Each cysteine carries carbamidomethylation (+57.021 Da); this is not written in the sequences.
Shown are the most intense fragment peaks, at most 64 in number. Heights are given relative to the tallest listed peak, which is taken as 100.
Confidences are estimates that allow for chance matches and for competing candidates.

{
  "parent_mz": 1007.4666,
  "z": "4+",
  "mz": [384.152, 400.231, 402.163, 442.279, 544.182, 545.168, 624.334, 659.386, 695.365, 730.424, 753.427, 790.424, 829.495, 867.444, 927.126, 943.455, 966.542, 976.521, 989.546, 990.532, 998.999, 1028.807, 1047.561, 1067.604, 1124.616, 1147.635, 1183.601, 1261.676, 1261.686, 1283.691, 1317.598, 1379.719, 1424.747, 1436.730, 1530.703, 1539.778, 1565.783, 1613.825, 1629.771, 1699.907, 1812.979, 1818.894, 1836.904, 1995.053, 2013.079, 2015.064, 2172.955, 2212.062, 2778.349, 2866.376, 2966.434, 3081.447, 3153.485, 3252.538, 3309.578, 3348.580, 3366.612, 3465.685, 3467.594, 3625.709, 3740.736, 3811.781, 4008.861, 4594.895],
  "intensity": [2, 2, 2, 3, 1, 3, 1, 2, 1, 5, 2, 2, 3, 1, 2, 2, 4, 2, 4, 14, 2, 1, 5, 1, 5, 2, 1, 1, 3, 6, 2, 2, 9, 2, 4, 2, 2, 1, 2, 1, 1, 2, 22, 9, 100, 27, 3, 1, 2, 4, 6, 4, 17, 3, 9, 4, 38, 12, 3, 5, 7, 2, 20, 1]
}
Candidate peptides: {"QSAN[Deamidated]CVGGVADTSPGAWRPYDPAEDYHGTHVAGTIAAAR": "80%", "Q[Deamidated]SANCVGGVADTSPGAWRPYDPAEDYHGTHVAGTIAAAR": "15%"}
Positional isomers that this scan does not fully resolve.
Labelled peaks for the leading candidate: y7 at 659.386, y8 at 730.424, y9 at 829.495, y10 at 966.542, y11 at 1067.604, y12 at 1124.616, y13 at 1261.676, y14 at 1424.747, y15 at 1539.778, y18 at 1836.904, y21 at 2212.062, y26 3+ at 927.126, y27 at 2866.376, y30 at 3153.485, y31 at 3252.538, y32 at 3309.578, y33 at 3366.612, y34 at 3465.685, y35 at 3625.709, y36 at 3740.736, y37 at 3811.781, b4 at 402.163, y18-H2O at 1818.894, y33-H2O at 3348.580, b4-H2O at 384.152, b5-H2O at 544.182, b5-NH3 at 545.168, b21-H2O at 2172.955

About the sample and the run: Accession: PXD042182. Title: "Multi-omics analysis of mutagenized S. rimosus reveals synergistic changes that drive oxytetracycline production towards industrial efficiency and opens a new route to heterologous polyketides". The sample comes from Streptomyces rimosus subsp. rimosus. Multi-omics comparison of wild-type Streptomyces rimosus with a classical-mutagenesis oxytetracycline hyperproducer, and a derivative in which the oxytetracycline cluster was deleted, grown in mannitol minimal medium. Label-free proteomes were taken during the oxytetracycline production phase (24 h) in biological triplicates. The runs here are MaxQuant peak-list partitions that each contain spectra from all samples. Conditions of this sample: material: cells. Digested with trypsin. The instrument in this experiment was Q Exactive HF. Fragments with a clear isotope pattern were recalculated as singly charged ions.